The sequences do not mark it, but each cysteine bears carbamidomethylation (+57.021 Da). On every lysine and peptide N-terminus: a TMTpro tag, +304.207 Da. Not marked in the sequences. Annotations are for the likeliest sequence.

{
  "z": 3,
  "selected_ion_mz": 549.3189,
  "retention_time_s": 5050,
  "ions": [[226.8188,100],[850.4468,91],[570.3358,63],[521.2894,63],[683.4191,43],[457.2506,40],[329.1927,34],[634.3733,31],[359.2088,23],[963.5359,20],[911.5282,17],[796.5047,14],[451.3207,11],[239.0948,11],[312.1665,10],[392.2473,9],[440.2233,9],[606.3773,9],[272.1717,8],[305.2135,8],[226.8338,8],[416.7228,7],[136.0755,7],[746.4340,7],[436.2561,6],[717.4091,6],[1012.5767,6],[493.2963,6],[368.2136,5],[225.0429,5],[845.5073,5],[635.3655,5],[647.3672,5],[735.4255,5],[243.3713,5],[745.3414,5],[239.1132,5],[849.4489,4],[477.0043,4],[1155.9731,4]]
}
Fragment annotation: 272.1717 is y2 +PR; 329.1927 is y3 +G; 457.2506 is y4 +Q; 570.3358 is y5 +L; 683.4191 is y6 +L; 796.5047 is y7 +L; 911.5282 is y8 +D; 1012.5767 is y9 +T; 392.2473 is b1 +S; 521.2894 is b2 +E; 634.3733 is b3 +L; 735.4255 is b4 +T; 850.4468 is b5 +D; 963.5359 is b6 +L; 312.1665 is y3-NH3; 440.2233 is y4-NH3; 717.4091 is b4-H2O; 493.2963 is a2; 606.3773 is a3; 305.2135 is whole tag
ID: SELTDLLLQGPR
Reliability: 99%
Other candidates: none found
Bond coverage: 10 of 11; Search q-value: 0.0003; Neutral mass: 1644.935 Da; Stretches of unproven order: P11-R12

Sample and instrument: Digestion of the proteins employed trypsin. The instrument was Orbitrap Fusion Lumos.